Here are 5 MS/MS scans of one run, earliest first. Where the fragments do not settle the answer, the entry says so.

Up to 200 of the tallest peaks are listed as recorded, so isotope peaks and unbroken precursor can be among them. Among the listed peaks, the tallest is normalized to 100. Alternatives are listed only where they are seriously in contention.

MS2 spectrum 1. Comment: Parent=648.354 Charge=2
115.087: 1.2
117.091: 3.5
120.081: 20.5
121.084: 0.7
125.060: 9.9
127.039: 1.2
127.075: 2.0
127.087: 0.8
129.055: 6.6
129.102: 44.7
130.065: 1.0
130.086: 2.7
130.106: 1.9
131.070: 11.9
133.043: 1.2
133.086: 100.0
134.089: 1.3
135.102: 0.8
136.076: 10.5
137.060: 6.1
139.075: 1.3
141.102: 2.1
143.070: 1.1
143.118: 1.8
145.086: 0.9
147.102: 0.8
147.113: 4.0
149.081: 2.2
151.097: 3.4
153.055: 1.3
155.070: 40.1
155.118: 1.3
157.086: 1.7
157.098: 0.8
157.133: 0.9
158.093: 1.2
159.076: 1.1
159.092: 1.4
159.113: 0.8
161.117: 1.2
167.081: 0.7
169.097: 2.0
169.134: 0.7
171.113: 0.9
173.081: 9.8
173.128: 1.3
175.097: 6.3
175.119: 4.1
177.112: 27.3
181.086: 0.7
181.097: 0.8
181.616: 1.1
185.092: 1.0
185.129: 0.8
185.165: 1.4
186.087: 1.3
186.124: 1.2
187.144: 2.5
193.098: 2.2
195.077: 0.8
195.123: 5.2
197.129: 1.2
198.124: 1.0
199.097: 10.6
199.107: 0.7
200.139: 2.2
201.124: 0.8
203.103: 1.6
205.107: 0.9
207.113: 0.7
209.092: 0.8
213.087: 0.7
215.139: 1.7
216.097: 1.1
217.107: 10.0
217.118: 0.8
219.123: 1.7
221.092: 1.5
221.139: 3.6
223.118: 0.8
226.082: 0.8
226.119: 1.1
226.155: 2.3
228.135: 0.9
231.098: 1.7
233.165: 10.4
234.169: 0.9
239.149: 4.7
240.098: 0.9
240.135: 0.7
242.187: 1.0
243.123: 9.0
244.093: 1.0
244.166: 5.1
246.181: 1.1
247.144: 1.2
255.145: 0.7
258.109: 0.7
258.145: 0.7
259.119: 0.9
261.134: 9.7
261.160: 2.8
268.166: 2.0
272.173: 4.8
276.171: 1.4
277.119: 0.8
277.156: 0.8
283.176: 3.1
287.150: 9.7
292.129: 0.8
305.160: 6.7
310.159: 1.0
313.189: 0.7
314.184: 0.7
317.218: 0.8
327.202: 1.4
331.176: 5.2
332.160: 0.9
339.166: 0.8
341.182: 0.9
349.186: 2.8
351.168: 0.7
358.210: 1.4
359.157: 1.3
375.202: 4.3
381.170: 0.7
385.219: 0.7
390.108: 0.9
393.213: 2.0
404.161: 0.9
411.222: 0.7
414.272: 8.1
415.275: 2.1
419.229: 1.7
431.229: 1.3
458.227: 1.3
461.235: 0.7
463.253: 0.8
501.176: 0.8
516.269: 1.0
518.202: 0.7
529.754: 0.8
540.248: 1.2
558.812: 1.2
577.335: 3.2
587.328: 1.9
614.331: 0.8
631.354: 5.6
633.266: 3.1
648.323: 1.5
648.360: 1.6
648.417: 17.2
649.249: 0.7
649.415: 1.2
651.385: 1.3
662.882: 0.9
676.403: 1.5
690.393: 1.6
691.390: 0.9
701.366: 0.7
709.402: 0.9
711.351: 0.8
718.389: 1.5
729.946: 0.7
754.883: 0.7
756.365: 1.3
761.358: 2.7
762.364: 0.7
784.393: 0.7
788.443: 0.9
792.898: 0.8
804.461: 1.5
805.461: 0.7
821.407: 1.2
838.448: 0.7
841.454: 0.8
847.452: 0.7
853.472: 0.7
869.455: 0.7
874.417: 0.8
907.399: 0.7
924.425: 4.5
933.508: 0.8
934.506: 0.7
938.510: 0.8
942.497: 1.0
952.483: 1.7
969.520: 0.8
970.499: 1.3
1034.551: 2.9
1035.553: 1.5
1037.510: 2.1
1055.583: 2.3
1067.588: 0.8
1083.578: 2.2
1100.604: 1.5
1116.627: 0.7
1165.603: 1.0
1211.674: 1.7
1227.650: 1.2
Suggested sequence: FITEQVYPAVK with an M+1 precursor (prob. 60%)
Measured neutral mass: 1294.693 Da (M+1 peak)
Fragment matches: y1 = 147.113; y2 = 246.181; y3 = 317.218; y4 = 414.272; y5 = 577.335; y6 = 676.403; y7 = 804.461; y8 = 933.508; y9 = 1034.551; b2 = 261.160; y1-H2O = 129.102; y1-NH3 = 130.086; a2 = 233.165; Imm-F = 120.081; Imm-Y = 136.076; Imm-F M+1 = 121.084; y1-H2O M+1 = 130.106; a2 M+1 = 234.169; y4 M+1 = 415.275; y7 M+1 = 805.461; y8 M+1 = 934.506; y9 M+1 = 1035.553

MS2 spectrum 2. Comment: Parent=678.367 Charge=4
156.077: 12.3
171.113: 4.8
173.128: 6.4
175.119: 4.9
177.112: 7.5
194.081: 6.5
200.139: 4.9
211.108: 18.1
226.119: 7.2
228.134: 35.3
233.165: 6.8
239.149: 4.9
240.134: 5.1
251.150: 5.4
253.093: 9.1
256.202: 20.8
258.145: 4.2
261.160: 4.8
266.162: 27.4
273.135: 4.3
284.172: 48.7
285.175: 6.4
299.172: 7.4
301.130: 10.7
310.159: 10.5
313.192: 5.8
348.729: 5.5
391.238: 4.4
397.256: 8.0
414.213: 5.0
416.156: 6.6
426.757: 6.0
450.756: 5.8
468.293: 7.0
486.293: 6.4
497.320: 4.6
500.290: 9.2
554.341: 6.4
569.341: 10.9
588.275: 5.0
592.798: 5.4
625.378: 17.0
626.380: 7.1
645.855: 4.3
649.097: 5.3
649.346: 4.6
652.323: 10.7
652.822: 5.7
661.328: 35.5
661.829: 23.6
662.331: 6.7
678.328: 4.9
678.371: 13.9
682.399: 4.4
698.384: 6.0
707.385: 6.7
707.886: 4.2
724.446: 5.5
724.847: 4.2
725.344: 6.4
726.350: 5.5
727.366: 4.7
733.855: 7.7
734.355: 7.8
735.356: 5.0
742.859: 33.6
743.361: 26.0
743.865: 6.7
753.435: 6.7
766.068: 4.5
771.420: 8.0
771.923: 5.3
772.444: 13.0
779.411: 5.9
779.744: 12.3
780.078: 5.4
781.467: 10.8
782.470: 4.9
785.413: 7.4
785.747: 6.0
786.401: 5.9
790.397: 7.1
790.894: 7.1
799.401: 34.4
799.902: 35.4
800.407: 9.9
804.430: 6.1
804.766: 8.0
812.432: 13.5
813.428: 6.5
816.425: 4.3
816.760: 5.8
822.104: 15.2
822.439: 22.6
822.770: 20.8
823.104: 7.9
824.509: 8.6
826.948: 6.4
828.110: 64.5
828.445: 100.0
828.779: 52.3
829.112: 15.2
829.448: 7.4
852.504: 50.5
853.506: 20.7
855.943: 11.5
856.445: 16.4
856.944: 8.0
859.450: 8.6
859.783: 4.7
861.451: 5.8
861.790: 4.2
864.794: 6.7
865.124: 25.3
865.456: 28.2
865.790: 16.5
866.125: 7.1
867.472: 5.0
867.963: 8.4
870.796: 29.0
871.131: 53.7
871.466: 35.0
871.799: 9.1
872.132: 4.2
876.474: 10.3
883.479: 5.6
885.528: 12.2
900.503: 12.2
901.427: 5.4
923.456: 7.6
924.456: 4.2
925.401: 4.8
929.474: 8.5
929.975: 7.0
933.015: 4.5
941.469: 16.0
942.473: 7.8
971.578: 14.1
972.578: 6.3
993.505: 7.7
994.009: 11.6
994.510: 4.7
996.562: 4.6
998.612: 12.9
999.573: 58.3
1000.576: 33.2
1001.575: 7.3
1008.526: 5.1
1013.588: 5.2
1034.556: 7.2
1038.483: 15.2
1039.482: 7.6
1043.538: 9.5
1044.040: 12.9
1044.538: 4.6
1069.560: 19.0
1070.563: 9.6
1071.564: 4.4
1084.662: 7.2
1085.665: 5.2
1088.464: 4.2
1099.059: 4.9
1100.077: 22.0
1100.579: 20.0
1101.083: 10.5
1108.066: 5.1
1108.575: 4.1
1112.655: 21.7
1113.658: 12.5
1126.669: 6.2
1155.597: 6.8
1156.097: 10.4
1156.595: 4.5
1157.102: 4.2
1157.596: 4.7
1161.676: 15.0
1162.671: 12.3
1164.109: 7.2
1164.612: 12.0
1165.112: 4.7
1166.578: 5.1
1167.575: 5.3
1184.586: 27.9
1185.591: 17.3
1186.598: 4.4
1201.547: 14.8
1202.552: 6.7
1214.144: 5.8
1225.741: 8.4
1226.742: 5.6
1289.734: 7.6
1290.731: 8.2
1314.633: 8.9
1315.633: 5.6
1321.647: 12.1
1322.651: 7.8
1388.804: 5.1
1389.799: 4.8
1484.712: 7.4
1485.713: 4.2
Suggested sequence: VQAVRAVGAFILYHDKENETAIHK with an M+1 precursor (prob. 99%)
Molecular formula: C122H193N35O35; Bonds covered: 21 of 23; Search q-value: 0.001; Measured neutral mass: 2709.439 Da (M+1 peak)
Fragment matches: y2 = 284.172; y3 = 397.256; y4 = 468.293; y5 = 569.341; y6 = 698.384; y7 = 812.432; y8 = 941.469; y9 = 1069.560; y10 = 1184.586; y10 2+ = 592.798; y11 = 1321.647; y11 2+ = 661.328; y12 = 1484.712; y12 2+ = 742.859; y13 2+ = 799.401; y14 2+ = 855.943; y15 2+ = 929.474; y17 2+ = 993.505; y21 3+ = 804.430; y22 3+ = 828.110; y23 3+ = 870.796; b2 = 228.134; b3 = 299.172; b5 = 554.341; b6 = 625.378; b6 2+ = 313.192; b7 = 724.446; b8 = 781.467; b8 2+ = 391.238; b9 = 852.504; b9 2+ = 426.757; b10 = 999.573; b10 2+ = 500.290; b11 = 1112.655; b12 = 1225.741; b13 = 1388.804; y2-H2O = 266.162; y8-H2O = 923.456; y10-H2O = 1166.578; y11-H2O 2+ = 652.323; y12-H2O 2+ = 733.855; y13-H2O 2+ = 790.397; b2-NH3 = 211.108; b16-NH3 2+ = 876.474; a2 = 200.139; a9 = 824.509; a10 = 971.578; a11 = 1084.662; internal AV = 171.113; internal FI-CO = 233.165; internal KE-H2O = 240.134; internal IH = 251.150; internal HD = 253.093; internal KE = 258.145; internal FI = 261.160; internal YH-CO = 273.135; internal YH = 301.130; internal LYH = 414.213; internal YHD = 416.156; y2 M+1 = 285.175; b6 M+1 = 626.380; y11-H2O 2+ M+1 = 652.822; y11 2+ M+1 = 661.829; y11 2+ M+2 = 662.331; y12-H2O 2+ M+1 = 734.355; y12 2+ M+1 = 743.361; y12 2+ M+2 = 743.865; b8 M+1 = 782.470; y13-H2O 2+ M+1 = 790.894; y13 2+ M+1 = 799.902; y13 2+ M+2 = 800.407; y21 3+ M+1 = 804.766; y7 M+1 = 813.428; y22 3+ M+1 = 828.445; y22 3+ M+2 = 828.779; y22 3+ M+3 = 829.112; b9 M+1 = 853.506; y14 2+ M+1 = 856.445; y14 2+ M+2 = 856.944; y23 3+ M+1 = 871.131; y23 3+ M+2 = 871.466; y23 3+ M+3 = 871.799; y8-H2O M+1 = 924.456; y15 2+ M+1 = 929.975; y8 M+1 = 942.473; a10 M+1 = 972.578; y17 2+ M+1 = 994.009; y17 2+ M+2 = 994.510; b10 M+1 = 1000.576; b10 M+2 = 1001.575; y9 M+1 = 1070.563; y9 M+2 = 1071.564; a11 M+1 = 1085.665; b11 M+1 = 1113.658; y10-H2O M+1 = 1167.575; y10 M+1 = 1185.591; y10 M+2 = 1186.598; b12 M+1 = 1226.742; y11 M+1 = 1322.651; b13 M+1 = 1389.799; y12 M+1 = 1485.713

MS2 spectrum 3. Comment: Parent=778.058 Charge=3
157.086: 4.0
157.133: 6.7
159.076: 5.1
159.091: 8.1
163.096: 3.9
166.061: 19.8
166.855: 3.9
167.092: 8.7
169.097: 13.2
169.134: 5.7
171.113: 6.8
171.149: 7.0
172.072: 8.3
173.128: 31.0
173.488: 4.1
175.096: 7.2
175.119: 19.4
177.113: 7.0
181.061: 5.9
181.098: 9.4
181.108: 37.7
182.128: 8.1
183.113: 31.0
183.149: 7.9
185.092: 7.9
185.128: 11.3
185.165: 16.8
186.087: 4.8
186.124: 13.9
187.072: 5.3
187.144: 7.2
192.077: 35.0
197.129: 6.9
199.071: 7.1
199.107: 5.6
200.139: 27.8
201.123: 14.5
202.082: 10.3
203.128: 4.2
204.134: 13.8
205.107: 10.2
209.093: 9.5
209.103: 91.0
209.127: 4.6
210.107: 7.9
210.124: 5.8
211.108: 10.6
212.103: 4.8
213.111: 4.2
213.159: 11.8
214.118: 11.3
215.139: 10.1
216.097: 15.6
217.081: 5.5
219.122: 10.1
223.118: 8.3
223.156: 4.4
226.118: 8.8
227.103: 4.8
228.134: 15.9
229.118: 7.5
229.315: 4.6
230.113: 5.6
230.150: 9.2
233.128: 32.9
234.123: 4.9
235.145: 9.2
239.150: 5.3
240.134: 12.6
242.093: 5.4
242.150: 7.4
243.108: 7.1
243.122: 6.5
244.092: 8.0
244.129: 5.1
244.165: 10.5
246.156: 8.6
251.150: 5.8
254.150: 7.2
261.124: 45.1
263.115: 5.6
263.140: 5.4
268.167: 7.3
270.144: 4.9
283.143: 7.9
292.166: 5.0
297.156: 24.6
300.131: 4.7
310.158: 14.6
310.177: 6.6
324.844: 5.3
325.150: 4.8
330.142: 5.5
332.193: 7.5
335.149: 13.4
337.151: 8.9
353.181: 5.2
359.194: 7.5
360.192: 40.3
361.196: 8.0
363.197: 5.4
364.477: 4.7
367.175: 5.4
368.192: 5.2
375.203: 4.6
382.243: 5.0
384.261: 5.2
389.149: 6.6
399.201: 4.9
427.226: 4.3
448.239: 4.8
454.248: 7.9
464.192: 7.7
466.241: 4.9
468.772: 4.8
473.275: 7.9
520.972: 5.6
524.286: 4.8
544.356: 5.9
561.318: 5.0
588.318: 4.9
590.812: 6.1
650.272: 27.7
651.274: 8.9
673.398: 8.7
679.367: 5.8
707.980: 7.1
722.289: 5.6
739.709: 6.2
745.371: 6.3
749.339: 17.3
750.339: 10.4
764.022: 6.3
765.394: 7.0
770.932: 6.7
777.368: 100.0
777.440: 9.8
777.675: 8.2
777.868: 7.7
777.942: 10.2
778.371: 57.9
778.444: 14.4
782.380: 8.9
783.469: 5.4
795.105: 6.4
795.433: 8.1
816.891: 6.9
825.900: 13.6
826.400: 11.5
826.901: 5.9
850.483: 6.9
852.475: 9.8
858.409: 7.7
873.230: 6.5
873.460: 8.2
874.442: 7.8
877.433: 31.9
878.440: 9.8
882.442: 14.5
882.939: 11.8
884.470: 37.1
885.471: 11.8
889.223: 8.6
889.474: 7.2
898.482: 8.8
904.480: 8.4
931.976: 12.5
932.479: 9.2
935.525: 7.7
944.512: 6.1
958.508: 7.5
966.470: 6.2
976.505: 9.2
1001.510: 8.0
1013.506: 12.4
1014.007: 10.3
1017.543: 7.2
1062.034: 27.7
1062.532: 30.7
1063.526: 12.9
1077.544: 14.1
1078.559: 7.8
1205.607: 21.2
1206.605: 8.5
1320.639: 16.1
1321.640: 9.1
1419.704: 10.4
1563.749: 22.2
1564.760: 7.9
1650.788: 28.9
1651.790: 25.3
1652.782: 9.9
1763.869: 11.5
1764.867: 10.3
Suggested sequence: AHPYVISGSVDQTVKVWEC[Carbamidomethyl]R with an M+1 precursor (prob. 99%)
Molecular formula: C103H159N29O31S; Bonds covered: 17 of 19; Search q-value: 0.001; Measured neutral mass: 2331.152 Da (M+1 peak)
Fragment matches: y1 = 175.119; y2 = 335.149; y3 = 464.192; y4 = 650.272; y5 = 749.339; y6 = 877.433; y7 = 976.505; y8 = 1077.544; y9 = 1205.607; y10 = 1320.639; y11 = 1419.704; y13 = 1563.749; y13 2+ = 782.380; y14 = 1650.788; y14 2+ = 825.900; y15 = 1763.869; y15 2+ = 882.442; y16 2+ = 931.976; y17 2+ = 1013.506; y18 2+ = 1062.034; b2 = 209.103; y14-H2O 2+ = 816.891; a2 = 181.108; internal GSV-H2O = 226.118; internal GSV = 244.129; internal PYV = 360.192; internal PYVI = 473.275; Imm-W = 159.091; b2 M+1 = 210.107; internal PYV M+1 = 361.196; y4 M+1 = 651.274; y5 M+1 = 750.339; y14 2+ M+1 = 826.400; y14 2+ M+2 = 826.901; y6 M+1 = 878.440; y15 2+ M+1 = 882.939; y16 2+ M+1 = 932.479; y17 2+ M+1 = 1014.007; y18 2+ M+1 = 1062.532; y9 M+1 = 1206.605; y10 M+1 = 1321.640; y13 M+1 = 1564.760; y14 M+1 = 1651.790; y14 M+2 = 1652.782; y15 M+1 = 1764.867

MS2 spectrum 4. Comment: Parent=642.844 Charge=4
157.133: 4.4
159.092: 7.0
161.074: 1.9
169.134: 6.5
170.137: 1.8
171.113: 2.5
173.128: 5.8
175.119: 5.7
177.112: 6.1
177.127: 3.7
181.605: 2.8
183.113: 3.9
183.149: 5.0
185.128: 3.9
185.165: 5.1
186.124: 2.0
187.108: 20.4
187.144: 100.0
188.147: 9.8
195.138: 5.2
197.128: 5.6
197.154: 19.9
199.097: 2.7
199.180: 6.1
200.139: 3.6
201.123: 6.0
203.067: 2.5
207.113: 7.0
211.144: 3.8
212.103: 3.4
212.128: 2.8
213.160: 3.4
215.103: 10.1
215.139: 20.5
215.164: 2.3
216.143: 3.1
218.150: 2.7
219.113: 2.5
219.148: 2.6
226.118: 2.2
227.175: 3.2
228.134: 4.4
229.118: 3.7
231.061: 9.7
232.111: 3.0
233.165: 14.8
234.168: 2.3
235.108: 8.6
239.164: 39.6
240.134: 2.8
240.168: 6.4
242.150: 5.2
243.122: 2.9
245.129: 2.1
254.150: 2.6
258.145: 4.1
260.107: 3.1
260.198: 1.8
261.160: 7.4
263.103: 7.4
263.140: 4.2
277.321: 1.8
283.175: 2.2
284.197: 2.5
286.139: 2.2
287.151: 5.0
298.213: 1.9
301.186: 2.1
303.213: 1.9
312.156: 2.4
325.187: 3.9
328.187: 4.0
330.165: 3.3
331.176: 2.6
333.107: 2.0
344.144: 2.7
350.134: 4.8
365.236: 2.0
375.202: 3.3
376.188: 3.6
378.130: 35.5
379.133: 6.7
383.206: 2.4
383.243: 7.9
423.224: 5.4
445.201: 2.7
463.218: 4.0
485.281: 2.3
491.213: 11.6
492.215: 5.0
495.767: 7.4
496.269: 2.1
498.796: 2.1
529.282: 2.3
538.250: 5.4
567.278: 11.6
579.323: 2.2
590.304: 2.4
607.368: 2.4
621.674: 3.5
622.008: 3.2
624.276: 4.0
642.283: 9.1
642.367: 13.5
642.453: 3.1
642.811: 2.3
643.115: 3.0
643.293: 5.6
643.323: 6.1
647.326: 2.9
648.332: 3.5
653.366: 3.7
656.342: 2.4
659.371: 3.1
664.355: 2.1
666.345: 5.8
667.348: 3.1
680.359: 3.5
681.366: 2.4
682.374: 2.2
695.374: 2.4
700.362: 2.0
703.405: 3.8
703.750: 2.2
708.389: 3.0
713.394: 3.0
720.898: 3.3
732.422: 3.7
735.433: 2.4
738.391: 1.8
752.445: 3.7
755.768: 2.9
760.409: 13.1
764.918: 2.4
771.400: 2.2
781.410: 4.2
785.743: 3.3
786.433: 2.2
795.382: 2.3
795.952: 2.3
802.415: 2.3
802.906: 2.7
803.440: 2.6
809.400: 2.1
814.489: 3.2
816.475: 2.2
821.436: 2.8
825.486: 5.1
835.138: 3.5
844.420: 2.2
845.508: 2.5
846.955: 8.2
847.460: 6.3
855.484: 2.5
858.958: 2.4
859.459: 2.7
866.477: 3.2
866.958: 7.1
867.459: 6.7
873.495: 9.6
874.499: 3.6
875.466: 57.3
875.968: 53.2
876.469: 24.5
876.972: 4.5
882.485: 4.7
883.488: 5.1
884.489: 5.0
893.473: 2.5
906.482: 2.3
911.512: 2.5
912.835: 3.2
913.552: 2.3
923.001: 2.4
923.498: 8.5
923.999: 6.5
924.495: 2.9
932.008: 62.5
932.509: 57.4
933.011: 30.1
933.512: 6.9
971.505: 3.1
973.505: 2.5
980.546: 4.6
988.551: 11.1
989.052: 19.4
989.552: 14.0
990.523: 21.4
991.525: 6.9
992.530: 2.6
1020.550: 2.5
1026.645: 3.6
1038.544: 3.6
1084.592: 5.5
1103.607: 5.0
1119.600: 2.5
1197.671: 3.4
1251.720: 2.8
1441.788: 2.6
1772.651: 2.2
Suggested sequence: TLDDFILGSARFQLPNLKDFEK with an M+1 precursor (prob. 99%)
Molecular formula: C118H183N29O35; Bonds covered: 13 of 21; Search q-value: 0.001; Measured neutral mass: 2567.347 Da (M+1 peak)
Fragment matches: y3 = 423.224; y4 = 538.250; y5 = 666.345; y7 = 893.473; y8 = 990.523; y8 2+ = 495.767; y9 = 1103.607; y13 2+ = 803.440; y14 2+ = 846.955; y16 2+ = 932.008; y16 3+ = 621.674; y17 2+ = 988.551; y17 3+ = 659.371; y18 3+ = 708.389; y19 2+ = 1119.600; b2 = 215.139; b3 = 330.165; y2-H2O = 258.145; y5-H2O = 648.332; y8-NH3 = 973.505; y15-NH3 2+ = 866.958; y16-H2O 2+ = 923.001; y16-NH3 2+ = 923.498; b2-H2O = 197.128; b3-H2O = 312.156; a2 = 187.144; internal LG = 171.113; internal LP-CO = 183.149; internal IL-CO = 199.180; internal NL-CO = 200.139; internal LD-CO = 201.123; internal DD-CO = 203.067; internal LP = 211.144; internal PN = 212.103; internal IL = 227.175; internal NL = 228.134; internal LD = 229.118; internal DD = 231.061; internal FI-CO = 233.165; internal DF-CO = 235.108; internal QL = 242.150; internal FI = 261.160; internal DF = 263.103; internal ILG = 284.197; internal LPN = 325.187; internal LDD = 344.144; internal DFI = 376.188; internal DDF = 378.130; internal LDDF = 491.213; a2 M+1 = 188.147; b2 M+1 = 216.143; internal FI-CO M+1 = 234.168; internal DDF M+1 = 379.133; internal LDDF M+1 = 492.215; y8 2+ M+1 = 496.269; y16 3+ M+1 = 622.008; y5 M+1 = 667.348; y14 2+ M+1 = 847.460; y15-NH3 2+ M+1 = 867.459; y16-NH3 2+ M+1 = 923.999; y16-NH3 2+ M+2 = 924.495; y16 2+ M+1 = 932.509; y16 2+ M+2 = 933.011; y16 2+ M+3 = 933.512; y17 2+ M+1 = 989.052; y17 2+ M+2 = 989.552; y8 M+1 = 991.525; y8 M+2 = 992.530

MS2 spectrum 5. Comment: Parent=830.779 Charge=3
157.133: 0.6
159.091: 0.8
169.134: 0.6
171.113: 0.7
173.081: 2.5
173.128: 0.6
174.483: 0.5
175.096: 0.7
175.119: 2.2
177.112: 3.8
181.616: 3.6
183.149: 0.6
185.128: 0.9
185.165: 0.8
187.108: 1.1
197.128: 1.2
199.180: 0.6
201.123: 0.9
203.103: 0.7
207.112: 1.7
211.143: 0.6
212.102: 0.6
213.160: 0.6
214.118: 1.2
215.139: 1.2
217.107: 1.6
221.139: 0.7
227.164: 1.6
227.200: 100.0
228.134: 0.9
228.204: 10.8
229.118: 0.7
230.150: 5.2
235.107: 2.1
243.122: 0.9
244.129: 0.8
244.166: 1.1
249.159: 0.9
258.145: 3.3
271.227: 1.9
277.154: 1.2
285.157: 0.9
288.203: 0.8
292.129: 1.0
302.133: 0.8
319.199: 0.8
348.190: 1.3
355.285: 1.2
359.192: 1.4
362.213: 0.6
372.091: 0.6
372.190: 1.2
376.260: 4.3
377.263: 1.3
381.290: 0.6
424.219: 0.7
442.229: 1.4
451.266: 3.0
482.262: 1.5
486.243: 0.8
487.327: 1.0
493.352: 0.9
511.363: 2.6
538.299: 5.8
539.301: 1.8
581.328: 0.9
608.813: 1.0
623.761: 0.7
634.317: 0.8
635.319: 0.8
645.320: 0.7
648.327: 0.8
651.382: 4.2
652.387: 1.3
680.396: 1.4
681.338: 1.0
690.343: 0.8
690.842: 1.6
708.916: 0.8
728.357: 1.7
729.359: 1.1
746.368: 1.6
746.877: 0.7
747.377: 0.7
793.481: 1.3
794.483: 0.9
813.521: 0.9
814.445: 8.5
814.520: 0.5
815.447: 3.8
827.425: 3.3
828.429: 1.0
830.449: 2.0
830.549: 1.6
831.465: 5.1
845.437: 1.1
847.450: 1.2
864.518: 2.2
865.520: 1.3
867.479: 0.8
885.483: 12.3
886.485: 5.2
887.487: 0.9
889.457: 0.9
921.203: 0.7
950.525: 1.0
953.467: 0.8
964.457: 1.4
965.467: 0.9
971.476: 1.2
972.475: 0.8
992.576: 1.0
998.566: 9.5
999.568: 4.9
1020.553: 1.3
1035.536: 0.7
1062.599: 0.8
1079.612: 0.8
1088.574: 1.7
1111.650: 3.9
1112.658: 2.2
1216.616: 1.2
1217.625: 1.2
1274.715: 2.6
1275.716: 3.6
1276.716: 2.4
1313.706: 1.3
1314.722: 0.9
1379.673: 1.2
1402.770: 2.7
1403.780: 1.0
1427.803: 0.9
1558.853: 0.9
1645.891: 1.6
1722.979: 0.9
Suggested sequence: [Carbamidomethyl]-SLTTGQTVSGVQYLLAYLSYIR (prob. 65%)
Measured neutral mass: 2489.315 Da
Fragment matches: y1 = 175.119; y2 = 288.203; y3 = 451.266; y4 = 538.299; y5 = 651.382; y6 = 814.445; y7 = 885.483; y8 = 998.566; y9 = 1111.650; y10 = 1274.715; y11 = 1402.770; y13 = 1558.853; y14 = 1645.891; b2 = 258.145; b3 = 359.192; b6 = 645.320; b7 = 746.368; b8 = 845.437; b12 = 1216.616; b13 = 1379.673; y7-H2O = 867.479; b4-H2O = 442.229; b7-H2O = 728.357; b8-H2O = 827.425; b10-H2O = 971.476; a2 = 230.150; internal VSG = 244.129; internal GVQ = 285.157; internal LAY = 348.190; internal SGVQ = 372.190; y4 M+1 = 539.301; y5 M+1 = 652.387; b7-H2O M+1 = 729.359; b7 M+1 = 747.377; y6 M+1 = 815.447; b8-H2O M+1 = 828.429; y7 M+1 = 886.485; y7 M+2 = 887.487; b10-H2O M+1 = 972.475; y8 M+1 = 999.568; y9 M+1 = 1112.658; b12 M+1 = 1217.625; y10 M+1 = 1275.716; y10 M+2 = 1276.716; y11 M+1 = 1403.780

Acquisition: The sample was prepared from Drosophila melanogaster. The sample: material: ovary; genotype: transgenic Zucchini-TurboID; treatment: bait: Zucchini-TurboID; extract: streptavidin-enriched biotinylated peptides. Cleaved with trypsin. The spectra come from Orbitrap Eclipse, and fragmentation was by HCD.